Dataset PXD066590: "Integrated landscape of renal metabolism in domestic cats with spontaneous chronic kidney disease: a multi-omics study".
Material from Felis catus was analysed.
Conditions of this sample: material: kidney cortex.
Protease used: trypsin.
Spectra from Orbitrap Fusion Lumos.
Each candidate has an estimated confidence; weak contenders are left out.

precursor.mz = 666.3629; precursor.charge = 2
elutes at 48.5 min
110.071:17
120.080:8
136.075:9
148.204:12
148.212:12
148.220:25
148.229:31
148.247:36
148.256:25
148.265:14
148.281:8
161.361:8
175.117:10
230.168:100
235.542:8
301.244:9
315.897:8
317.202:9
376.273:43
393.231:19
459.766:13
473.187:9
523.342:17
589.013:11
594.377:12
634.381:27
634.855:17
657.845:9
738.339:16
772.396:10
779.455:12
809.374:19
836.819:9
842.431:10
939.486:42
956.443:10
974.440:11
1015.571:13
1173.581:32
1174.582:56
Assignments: 120.080 immonium F | 136.075 immonium Y | 230.168 tag ion | 376.273 y1 | 393.231 b1 | 523.342 y2 | 594.377 y3 | 657.845 parent-17^2 | 738.339 b4 | 779.455 y5 | 809.374 b5 | 939.486 y6 | 956.443 b6
Ranking:
  [+229.1629]-YC[+57.0215]ANAFK[+229.1629] (prob. 99%)
Theoretical neutral mass: 1330.7109 Da | Share of listed intensity explained: 41% | Bonds covered: 5 of 6 | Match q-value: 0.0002 | Protein: ATP binding cassette subfamily E member 1 (PSMC3, A0ABI7VRY4) | Location: 102-108 | Species: Felis catus | Precursor neutral mass: 1330.711 Da